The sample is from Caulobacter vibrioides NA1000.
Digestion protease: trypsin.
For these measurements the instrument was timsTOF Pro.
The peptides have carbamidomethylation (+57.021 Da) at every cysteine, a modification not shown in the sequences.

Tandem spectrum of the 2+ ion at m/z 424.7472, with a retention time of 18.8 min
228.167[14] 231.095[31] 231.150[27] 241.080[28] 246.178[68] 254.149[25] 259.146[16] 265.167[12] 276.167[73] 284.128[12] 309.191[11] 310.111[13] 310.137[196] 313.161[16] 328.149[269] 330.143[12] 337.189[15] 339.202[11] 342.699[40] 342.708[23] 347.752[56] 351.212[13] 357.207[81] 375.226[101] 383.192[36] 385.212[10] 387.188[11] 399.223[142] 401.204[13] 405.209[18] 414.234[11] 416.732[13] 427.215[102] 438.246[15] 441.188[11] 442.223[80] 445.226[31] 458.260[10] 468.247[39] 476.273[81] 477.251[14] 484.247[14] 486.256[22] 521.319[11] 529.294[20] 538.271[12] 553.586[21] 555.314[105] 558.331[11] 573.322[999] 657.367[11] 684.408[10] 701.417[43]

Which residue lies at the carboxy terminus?
Lysine, written K.

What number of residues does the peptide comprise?
The peptide is 7 residues long.

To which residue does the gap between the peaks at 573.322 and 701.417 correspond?
It works out to 128.095, which fits lysine (K) (residue mass 128.095).

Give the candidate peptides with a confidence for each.
FKPTEVK
Estimated confidence: 98%

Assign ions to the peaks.
- 246.178: y2 +VK
- 375.226: y3 +E
- 476.273: y4 +T
- 573.322: y5 +P
- 701.417: y6 +K
- 351.212: y6++
- 276.167: b2 +FK
- 357.207: y3-H2O
- 458.260: y4-H2O
- 555.314: y5-H2O
- 342.699: y6-NH3++
- 259.146: b2-NH3
- 231.095: internal TE
- 310.137: internal PTE-H2O
- 328.149: internal PTE
- 427.215: internal PTEV

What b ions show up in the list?
b2.